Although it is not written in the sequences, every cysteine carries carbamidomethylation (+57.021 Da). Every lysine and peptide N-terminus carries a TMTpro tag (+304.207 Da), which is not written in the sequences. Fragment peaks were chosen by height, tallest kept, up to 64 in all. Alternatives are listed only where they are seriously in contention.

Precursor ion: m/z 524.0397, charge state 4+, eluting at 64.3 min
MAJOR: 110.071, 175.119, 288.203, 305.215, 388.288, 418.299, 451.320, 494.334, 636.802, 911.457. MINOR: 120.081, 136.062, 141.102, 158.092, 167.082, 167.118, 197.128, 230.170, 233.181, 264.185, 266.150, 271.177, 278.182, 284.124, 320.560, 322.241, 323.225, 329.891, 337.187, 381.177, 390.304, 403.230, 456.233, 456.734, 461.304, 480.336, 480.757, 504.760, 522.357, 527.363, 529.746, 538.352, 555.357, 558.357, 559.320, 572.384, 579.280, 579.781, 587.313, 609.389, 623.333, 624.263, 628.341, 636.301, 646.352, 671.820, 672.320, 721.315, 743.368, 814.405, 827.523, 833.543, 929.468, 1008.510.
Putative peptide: LHKPPADS(+79.97)GVDLR
Estimated probability: 99%
Competing matches: none found
Chemical formula: C77[13C]14H152N21[15N]4O28P | Calculated mass: 2092.1327 Da | Bonds covered: 7 of 12 | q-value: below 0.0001 | Measured neutral mass: 2092.130 Da
Marked peaks: 175.119 (y1 +R), 288.203 (y2 +L), 403.230 (y3 +D), 559.320 (y5 +GV), 418.299 (b1 +L), 555.357 (b2 +H), 278.182 (b2^2), 494.334 (b3^2 +K), 329.891 (b3^3), 158.092 (y1-NH3), 271.177 (y2-NH3), 628.341 (y6-H3PO4), 743.368 (y7-H3PO4), 814.405 (y8-H3PO4), 911.457 (y9-H3PO4), 456.233 (y9-H3PO4^2), 1008.510 (y10-H3PO4), 504.760 (y10-H3PO4^2), 390.304 (a1), 527.363 (a2), 266.150 (PPA internal), 284.124 (PAD internal), 381.177 (PPAD internal), 110.071 (immonium H), 305.215 (cleaved tag), 456.734 (y9-H3PO4^2 13C)

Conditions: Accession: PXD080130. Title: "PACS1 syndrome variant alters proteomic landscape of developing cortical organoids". The sample was sourced from Homo sapiens. Experimental condition: material: cortical organoids. Proteolysis was carried out with trypsin. These are HCD spectra acquired on Orbitrap Fusion Lumos.